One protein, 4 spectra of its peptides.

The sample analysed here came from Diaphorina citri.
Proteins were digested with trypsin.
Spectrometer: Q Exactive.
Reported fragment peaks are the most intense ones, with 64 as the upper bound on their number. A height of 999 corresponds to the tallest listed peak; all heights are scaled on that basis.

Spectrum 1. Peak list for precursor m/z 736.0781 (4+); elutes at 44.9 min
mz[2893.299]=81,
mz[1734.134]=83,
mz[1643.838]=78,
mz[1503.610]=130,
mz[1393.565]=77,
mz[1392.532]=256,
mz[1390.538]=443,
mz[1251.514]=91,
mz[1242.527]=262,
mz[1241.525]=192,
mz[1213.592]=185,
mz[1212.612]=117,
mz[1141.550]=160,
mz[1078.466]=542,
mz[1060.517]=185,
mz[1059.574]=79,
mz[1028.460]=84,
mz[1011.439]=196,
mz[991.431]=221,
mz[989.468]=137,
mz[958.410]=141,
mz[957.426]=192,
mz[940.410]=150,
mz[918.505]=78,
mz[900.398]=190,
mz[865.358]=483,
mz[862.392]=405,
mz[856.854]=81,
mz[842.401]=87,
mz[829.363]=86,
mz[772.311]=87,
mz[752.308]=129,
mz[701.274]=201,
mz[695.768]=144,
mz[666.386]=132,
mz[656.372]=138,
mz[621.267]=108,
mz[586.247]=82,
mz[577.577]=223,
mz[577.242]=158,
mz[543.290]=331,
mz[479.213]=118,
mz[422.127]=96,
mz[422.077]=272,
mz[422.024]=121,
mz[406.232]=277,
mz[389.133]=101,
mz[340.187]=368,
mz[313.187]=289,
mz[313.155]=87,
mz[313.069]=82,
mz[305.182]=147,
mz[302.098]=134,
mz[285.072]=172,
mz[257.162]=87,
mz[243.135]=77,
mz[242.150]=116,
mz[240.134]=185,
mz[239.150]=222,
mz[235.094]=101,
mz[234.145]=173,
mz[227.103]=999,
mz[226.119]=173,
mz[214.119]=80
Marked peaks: 234.145 is y2 +SK, 305.182 is y3 +A, 406.232 is y4 +T, 543.290 is y5 +H, 656.372 is y6 +I, 862.392 is y8 +GC[Methylthio], 991.431 is y9 +E, 1078.466 is y10 +S, 1241.525 is y11 +Y, 621.267 is y11++, 1390.538 is y12 +C[Methylthio], 695.768 is y12++, 1503.610 is y13 +I, 752.308 is y13++, 865.358 is y15++ +PE, 577.242 is y15+++, 957.426 is y26+++, 313.187 is b3 +AIQ, 1141.550 is b11, 226.119 is PQ internal, 227.103 is PE internal, 242.150 is IQ internal, 243.135 is EI internal, 257.162 is QK internal, 285.072 is C[Methylthio]Y-CO internal, 302.098 is ADD internal, 313.069 is C[Methylthio]Y internal, 340.187 is PEI internal, 389.133 is SADD internal, 586.247 is PQSSAD internal, 577.577 is y15+++ isotope, 1242.527 is y11 isotope
Candidate: AIQKPQSSADDAPEIC[Methylthio]YSEGC[Methylthio]IHTASK
ID confidence: high

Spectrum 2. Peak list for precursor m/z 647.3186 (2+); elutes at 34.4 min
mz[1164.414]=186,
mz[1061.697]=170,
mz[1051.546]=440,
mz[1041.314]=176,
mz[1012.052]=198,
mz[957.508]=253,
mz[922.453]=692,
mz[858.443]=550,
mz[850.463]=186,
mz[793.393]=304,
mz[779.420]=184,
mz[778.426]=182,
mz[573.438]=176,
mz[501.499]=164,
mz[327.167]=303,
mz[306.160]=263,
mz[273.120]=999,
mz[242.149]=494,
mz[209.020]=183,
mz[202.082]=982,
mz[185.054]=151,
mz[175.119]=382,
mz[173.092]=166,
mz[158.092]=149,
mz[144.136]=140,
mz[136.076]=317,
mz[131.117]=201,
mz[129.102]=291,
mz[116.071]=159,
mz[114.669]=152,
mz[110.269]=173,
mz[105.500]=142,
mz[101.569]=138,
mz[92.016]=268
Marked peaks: 175.119 is y1 +R, 306.160 is y2 +M, 922.453 is y7, 202.082 is b2 +SN, 273.120 is b3 +A, 158.092 is y1-NH3, 185.054 is b2-NH3
Candidate: SNAVEM[Oxidation]VQLMR
ID confidence: fairly high

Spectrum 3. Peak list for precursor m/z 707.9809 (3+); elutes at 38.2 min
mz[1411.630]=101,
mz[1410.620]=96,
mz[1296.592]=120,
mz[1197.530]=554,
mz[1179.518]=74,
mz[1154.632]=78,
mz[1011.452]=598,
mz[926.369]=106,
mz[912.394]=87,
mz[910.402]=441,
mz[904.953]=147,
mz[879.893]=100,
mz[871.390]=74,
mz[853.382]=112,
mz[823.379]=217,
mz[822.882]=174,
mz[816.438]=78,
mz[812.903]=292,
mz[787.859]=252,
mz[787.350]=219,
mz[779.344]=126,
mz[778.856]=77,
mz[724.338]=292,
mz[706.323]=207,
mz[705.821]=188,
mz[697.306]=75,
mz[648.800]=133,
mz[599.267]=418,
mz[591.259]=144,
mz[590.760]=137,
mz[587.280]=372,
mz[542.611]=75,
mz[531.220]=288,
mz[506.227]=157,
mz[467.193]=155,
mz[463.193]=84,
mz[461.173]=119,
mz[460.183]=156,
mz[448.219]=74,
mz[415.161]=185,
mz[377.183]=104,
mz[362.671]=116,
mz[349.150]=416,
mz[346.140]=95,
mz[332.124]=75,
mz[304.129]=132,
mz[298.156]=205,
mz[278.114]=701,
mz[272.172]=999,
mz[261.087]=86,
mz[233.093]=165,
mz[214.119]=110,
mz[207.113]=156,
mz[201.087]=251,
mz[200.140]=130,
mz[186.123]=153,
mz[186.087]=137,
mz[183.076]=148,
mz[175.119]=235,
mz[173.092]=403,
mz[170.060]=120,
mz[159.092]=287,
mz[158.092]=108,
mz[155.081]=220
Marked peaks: 175.119 is y1 +R, 272.172 is y2 +P, 587.280 is y5 +GEE, 724.338 is y6 +H, 362.671 is y6++, 853.382 is y7 +E, 910.402 is y8 +G, 1011.452 is y9 +T, 506.227 is y9++, 1197.530 is y10 +W, 599.267 is y10++, 1296.592 is y11 +V, 648.800 is y11++, 1410.620 is y12 +N, 705.821 is y12++, 787.350 is y13++ +Y, 822.882 is y14++ +A, 879.893 is y15++ +N, 201.087 is b2 +EA, 158.092 is y1-NH3, 706.323 is y6-H2O, 1179.518 is y10-H2O, 590.760 is y10-NH3++, 697.306 is y12-NH3++, 871.390 is y15-NH3++, 183.076 is b2-H2O, 346.140 is b3-H2O, 460.183 is b4-H2O, 531.220 is b5-H2O, 173.092 is a2, 186.087 is NA internal, 186.123 is NV-CO internal, 214.119 is NV internal, 278.114 is YN internal, 349.150 is AYN internal, 377.183 is YNV internal, 448.219 is AYNV internal, 463.193 is NAYN internal, 159.092 is imm(W), 591.259 is y10-NH3++ isotope, 787.859 is y13++ isotope, 823.379 is y14++ isotope, 1411.630 is y12 isotope
Candidate: EAYNAYNVWTGEHGEEPR
ID confidence: high

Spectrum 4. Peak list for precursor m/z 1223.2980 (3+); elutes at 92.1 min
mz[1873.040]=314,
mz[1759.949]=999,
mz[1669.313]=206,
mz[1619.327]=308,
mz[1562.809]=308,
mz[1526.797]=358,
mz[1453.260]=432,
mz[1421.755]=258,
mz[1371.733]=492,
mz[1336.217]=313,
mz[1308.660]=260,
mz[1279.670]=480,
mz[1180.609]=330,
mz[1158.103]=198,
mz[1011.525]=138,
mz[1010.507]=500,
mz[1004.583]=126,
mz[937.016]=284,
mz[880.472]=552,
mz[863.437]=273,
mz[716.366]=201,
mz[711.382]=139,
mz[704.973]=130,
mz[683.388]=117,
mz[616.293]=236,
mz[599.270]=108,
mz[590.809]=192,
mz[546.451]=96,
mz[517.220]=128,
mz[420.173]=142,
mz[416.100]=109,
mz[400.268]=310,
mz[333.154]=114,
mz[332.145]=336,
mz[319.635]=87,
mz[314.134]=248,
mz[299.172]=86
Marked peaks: 400.268 is y3 +RPK, 716.366 is y6 +SND, 863.437 is y7 +F, 1010.507 is y8 +F, 1180.609 is y10 +GI, 590.809 is y10++, 1308.660 is y11 +Q, 1421.755 is y12 +L, 711.382 is y12++, 1759.949 is y16, 880.472 is y16++, 1873.040 is y17 +L, 937.016 is y17++, 1279.670 is y23++, 1336.217 is y24++ +L, 1371.733 is y25++ +A, 1453.260 is y26++ +Y, 1526.797 is y27++ +F, 1619.327 is y29++ +NA, 332.145 is b3 +TTE, 616.293 is b6 +VNA, 314.134 is b3-H2O, 599.270 is b6-NH3, 299.172 is ALN internal, 333.154 is NAF internal
Candidate: TTEVNAFYALNENSIQLPAGILQGIFFSNDRPK
ID confidence: high

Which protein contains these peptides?
Neprilysin-2-like (LOC103516775, A0A1S3DE08).

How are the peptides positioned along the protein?
AIQKPQSSADDAPEICYSEGCIHTASK (94-120), SNAVEMVQLMR (400-410), TTEVNAFYALNENSIQLPAGILQGIFFSNDRPK (502-534), EAYNAYNVWTGEHGEEPR (619-636).

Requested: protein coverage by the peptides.
The peptides cover 89 of the 657 residues, i.e. 14%.